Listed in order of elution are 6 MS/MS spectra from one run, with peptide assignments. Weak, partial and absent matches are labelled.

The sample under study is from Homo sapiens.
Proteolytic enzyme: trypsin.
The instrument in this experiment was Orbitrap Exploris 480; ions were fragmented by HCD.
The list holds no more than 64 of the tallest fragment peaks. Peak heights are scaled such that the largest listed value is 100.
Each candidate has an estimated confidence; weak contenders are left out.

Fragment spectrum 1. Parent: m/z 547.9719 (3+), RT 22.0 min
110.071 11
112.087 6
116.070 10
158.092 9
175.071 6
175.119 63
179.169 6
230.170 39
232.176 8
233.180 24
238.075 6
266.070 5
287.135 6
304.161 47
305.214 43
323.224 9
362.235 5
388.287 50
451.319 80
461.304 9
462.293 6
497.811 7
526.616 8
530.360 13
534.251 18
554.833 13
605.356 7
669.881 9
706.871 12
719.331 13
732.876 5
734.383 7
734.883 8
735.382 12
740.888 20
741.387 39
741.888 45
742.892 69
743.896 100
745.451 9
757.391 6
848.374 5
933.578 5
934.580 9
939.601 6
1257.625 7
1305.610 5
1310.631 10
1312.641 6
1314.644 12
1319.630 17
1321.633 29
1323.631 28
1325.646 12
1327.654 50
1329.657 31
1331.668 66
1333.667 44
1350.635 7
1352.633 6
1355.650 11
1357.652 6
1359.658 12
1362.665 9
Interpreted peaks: 112.09 imm R-NH3, 158.09 y1-NH3, 175.12 y1, 287.14 y2-NH3, 304.16 y2, 305.21 tag ion, 362.24 b1, 462.29 b3++, 497.81 b4++, 534.25 y4, 554.83 b5++, 605.36 b6++, 669.88 b7++, 719.33 y6, 848.37 y7
Top candidate: [TMTpro]-GK[TMTpro]Q[Deamidated]ANTEER (very strong)
Modifications: a TMTpro tag on the N-terminus, a TMTpro tag on K2 and deamidation on Q3
Cleavages seen: 8 of 8
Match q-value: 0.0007
Taxon: Homo sapiens
Stretches of unproven order: none

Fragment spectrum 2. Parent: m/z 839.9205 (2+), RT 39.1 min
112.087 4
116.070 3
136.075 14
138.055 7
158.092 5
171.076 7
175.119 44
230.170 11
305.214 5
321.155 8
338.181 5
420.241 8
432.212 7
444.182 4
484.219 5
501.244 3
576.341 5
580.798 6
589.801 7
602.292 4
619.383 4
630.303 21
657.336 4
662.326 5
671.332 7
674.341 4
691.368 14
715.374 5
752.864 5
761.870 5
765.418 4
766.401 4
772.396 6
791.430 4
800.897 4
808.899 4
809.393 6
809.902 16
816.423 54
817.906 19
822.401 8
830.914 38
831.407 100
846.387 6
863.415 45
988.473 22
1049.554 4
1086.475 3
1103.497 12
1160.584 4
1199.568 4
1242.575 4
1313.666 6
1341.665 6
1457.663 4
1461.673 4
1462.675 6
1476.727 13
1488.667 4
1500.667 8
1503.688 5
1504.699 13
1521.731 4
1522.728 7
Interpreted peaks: 112.09 imm R-NH3, 136.08 imm Y, 158.09 y1-NH3, 175.12 y1, 305.21 tag ion, 321.16 y2-NH3, 338.18 y2, 420.24 b1, 432.21 b5++, 444.18 int. RDGN[Deamidated], 484.22 y3-NH3, 501.24 y3, 576.34 b2, 580.80 b8-H2O++, 589.80 b8++, 602.29 y4, 630.30 y10++, 662.33 b9-H2O++, 671.33 b9++, 674.34 b3-NH3, 691.37 b3, 715.37 y5, 752.86 b10++, 816.42 y6, 830.91 precursor-H2O++, 831.41 precursor-NH3++, 846.39 b5-NH3, 863.42 b5, 988.47 y8, 1086.48 y9-NH3, 1103.50 y9, 1160.58 b8-H2O, 1242.58 y10-NH3, 1313.67 a9, 1341.67 b9
Top candidate: [TMTpro]-DRDGN[Deamidated]TLTYYR (very strong)
Modifications: a TMTpro tag on the N-terminus and deamidation on N5
Cleavages seen: 9 of 10
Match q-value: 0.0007
Taxon: Homo sapiens
Stretches of unproven order: G4-N5

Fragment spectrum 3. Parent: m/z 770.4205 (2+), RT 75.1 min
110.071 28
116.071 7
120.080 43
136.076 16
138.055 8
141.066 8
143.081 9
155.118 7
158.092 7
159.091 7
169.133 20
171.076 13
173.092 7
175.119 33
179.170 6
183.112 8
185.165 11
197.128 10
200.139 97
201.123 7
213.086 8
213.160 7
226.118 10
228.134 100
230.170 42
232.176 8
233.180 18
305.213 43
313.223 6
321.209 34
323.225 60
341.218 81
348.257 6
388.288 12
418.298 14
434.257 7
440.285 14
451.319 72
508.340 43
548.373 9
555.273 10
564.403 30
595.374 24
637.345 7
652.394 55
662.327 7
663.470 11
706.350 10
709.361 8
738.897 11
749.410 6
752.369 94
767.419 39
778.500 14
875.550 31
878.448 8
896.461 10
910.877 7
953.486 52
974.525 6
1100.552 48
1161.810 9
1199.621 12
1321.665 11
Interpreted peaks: 120.08 imm F, 185.17 int. LV-CO, 200.14 a2, 213.16 int. LV, 228.13 b2, 305.21 tag ion, 313.22 a3, 341.22 b3, 440.29 b4, 451.32 y1, 508.34 y2, 595.37 y3, 652.39 y4, 749.41 y5-H2O, 767.42 y5, 878.45 y6-H2O, 896.46 y6, 953.49 y7, 1100.55 y8, 1199.62 y9
Top candidate: NILVFGEDGSGK[TMTpro] (very strong)
Modifications: a TMTpro tag on K12
Cleavages seen: 10 of 11
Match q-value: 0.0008
Taxon: Homo sapiens
Stretches of unproven order: N1-I2

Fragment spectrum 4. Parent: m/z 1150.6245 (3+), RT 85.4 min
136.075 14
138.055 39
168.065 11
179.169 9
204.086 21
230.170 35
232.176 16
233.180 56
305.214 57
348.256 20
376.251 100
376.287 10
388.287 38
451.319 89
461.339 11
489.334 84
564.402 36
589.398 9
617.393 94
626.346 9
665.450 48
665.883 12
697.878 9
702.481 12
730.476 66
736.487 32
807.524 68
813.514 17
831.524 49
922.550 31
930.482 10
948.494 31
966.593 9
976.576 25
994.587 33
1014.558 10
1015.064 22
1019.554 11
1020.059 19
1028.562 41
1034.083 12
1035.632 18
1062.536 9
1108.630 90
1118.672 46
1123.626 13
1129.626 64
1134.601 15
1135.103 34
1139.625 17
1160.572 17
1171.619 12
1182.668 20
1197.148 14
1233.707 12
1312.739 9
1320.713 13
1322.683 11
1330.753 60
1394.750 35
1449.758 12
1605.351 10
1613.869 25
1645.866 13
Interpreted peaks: 136.08 imm Y, 305.21 tag ion, 348.26 a1, 376.25 b1, 451.32 y1, 461.34 a2, 489.33 b2, 564.40 y2, 589.40 a3, 617.39 b3, 665.45 y3, 665.88 y10-CH4SO++, 697.88 y10++, 702.48 a4, 730.48 b4, 736.49 y4, 807.52 y5, 813.51 b5-H2O, 831.52 b5, 922.55 y6, 948.49 int. PDESSK[TMTpro], 966.59 a6, 976.58 b6-H2O, 994.59 b6, 1019.55 b13-H2O++, 1020.06 b13-H2O++ isotope, 1028.56 b13++, 1035.63 y7, 1108.63 b7, 1118.67 y8-CH4SO, 1134.60 b15++, 1135.10 b15++ isotope, 1139.63 y16-CH4SO++, 1171.62 y16++, 1182.67 y8, 1320.71 b9, 1330.75 y10-CH4SO, 1394.75 y10, 1449.76 b10
Top candidate: [TMTpro]-AIQLTYNPDESSK[TMTpro]PN[Deamidated]M[Oxidation]IDAATLK[TMTpro] (very strong)
Modifications: a TMTpro tag on the N-terminus, a TMTpro tag on K13, deamidation on N15, oxidation on M16 and a TMTpro tag on K23
Cleavages seen: 18 of 22
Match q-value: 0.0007
Taxon: Homo sapiens
Stretches of unproven order: P8-D9, S11-K13, P14-N15

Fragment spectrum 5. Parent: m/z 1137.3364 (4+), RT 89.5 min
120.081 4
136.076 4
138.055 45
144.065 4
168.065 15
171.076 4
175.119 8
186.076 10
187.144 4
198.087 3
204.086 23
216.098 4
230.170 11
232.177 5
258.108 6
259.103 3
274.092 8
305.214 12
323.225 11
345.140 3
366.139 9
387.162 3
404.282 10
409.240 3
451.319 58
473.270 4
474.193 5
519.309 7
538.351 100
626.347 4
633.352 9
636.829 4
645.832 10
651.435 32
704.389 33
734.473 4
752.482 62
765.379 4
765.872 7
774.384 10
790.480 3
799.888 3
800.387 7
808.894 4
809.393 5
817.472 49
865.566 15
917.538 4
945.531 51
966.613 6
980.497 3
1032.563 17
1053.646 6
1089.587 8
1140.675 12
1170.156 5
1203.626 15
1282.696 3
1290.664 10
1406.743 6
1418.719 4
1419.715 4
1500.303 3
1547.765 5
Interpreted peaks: 136.08 imm Y, 198.09 int. QS-H2O, 216.10 int. QS, 258.11 int. QE, 259.10 int. SGN, 305.21 tag ion, 345.14 int. SQE, 387.16 int. QSGN, 404.28 b1, 451.32 y1, 519.31 b2, 538.35 y2, 633.35 b3, 651.44 y3, 704.39 b4, 734.47 y4-H2O, 752.48 y4, 817.47 b5, 865.57 y5, 917.54 a6, 945.53 b6, 966.61 y6, 1032.56 b7, 1053.65 y7, 1089.59 b8, 1140.68 y8, 1203.63 b9, 1290.66 b10, 1418.72 b11, 1419.72 b11 isotope, 1500.30 y22++, 1547.77 b12
Top candidate: [TMTpro]-VDNALQSGNSQESVTE[Methyl]QDSK[TMTpro]DSTYSLSSTLTLSK[TMTpro] (very weak); alternatively [TMTpro]-VDNALQSGNSQESVTEQDSK[TMTpro]D[Methyl]STYSLSSTLTLSK[TMTpro] (very weak); alternatively [TMTpro]-VDNALQSGNSQESVTEQD[Methyl]SK[TMTpro]DSTYSLSSTLTLSK[TMTpro] (very weak)
Positional isomers that this scan does not fully resolve.

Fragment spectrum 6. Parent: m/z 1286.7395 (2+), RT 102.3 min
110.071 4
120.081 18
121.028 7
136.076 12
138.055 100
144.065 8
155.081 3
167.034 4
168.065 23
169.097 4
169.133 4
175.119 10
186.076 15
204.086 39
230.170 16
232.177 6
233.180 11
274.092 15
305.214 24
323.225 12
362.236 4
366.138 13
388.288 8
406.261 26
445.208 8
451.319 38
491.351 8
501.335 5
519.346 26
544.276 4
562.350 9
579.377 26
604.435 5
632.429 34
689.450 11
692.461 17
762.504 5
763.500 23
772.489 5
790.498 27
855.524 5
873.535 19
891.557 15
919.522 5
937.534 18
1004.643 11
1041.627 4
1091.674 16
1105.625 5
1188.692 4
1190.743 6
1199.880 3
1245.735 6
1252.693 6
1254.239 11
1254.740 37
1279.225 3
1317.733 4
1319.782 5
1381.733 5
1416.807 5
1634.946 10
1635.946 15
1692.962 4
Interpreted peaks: 120.08 imm F, 169.10 int. PA, 305.21 tag ion, 406.26 b1, 445.21 int. PAFE, 451.32 y1, 491.35 a2, 501.34 b2-H2O, 519.35 b2, 544.28 int. PAFEV, 562.35 y2-NH3, 579.38 y2, 604.44 a3, 632.43 b3, 689.45 b4, 692.46 y3, 762.50 a5, 763.50 y4, 772.49 b5-H2O, 790.50 b5, 873.54 b6-CH4SO, 891.56 y5, 919.52 b6-H2O, 937.53 b6, 1004.64 y6, 1041.63 b8-CH4SO, 1091.67 y7, 1105.63 b8, 1188.69 b9-CH4SO, 1190.74 y8, 1252.69 b9, 1254.24 precursor-CH4SO++, 1254.74 precursor-CH4SO++ isotope, 1317.73 b10-CH4SO, 1319.78 y9, 1381.73 b10, 1416.81 b11-CH4SO, 1634.95 y12, 1635.95 y12 isotope
Top candidate: [TMTpro]-TILGTM[Oxidation]PAFEVSLQALQK[TMTpro] picked at isotope +1 (very strong)
Modifications: a TMTpro tag on the N-terminus, oxidation on M6 and a TMTpro tag on K18
Cleavages seen: 16 of 17
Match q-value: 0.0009
Taxon: Homo sapiens
Stretches of unproven order: P7-A8